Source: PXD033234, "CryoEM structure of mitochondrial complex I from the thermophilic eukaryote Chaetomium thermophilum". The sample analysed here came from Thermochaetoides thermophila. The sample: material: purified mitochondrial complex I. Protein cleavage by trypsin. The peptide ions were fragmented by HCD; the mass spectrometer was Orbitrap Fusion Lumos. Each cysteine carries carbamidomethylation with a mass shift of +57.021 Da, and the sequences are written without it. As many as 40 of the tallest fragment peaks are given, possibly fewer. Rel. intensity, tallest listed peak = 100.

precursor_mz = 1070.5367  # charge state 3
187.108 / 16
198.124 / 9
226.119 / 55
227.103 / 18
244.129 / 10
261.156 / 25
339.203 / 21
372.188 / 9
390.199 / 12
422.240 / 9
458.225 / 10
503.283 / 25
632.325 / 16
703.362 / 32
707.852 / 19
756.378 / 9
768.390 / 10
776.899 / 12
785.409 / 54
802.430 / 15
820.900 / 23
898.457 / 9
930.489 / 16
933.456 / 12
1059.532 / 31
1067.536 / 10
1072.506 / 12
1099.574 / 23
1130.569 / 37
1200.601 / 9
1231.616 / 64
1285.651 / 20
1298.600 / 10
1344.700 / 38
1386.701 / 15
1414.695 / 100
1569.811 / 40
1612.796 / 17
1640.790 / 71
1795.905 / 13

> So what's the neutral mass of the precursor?
Mass (neutral) 3208.588 Da, computed as (m/z − 1.00728) × 3.

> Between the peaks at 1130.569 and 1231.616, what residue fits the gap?
The gap comes to 101.047. The residue that fits is threonine (T), residue mass 101.048.

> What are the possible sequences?
DVKDTVGRVEWEPEPQLTAEQVAELENK - 98%

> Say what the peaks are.
187.108 → a2
198.124 → int. PQ-28
226.119 → int. PQ
227.103 → int. EP
244.129 → y2-17
261.156 → y2
339.203 → int. PQL
372.188 → y3-18
390.199 → y3
458.225 → b4
503.283 → y4
632.325 → y5
703.362 → y6
707.852 → b12^2+
756.378 → b13^2+
776.899 → y14-17^2+
785.409 → y14^2+
802.430 → y7
820.900 → b14^2+
898.457 → y16^2+
930.489 → y8
933.456 → b16^2+
1059.532 → y9
1067.536 → b19-17^2+
1099.574 → b10
1130.569 → y10
1231.616 → y11
1285.651 → b11
1344.700 → y12
1386.701 → a12
1414.695 → b12
1569.811 → y14
1612.796 → a14
1640.790 → b14
1795.905 → y16

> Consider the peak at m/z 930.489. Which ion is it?
m/z: 930.489 | Ion: y8 | Description: the last 8 residues (QVAELENK), charge 1+

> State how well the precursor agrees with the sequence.
Theoretical m/z 1070.5369; mass error -0.2 ppm.

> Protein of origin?
NADH-ubiquinone oxidoreductase-like protein (CTHT_0029890, G0S8H4, Chaetomium thermophilum), residues 186 to 213.

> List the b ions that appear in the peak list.
b4, b10, b11, b12, b13, b14 and b16.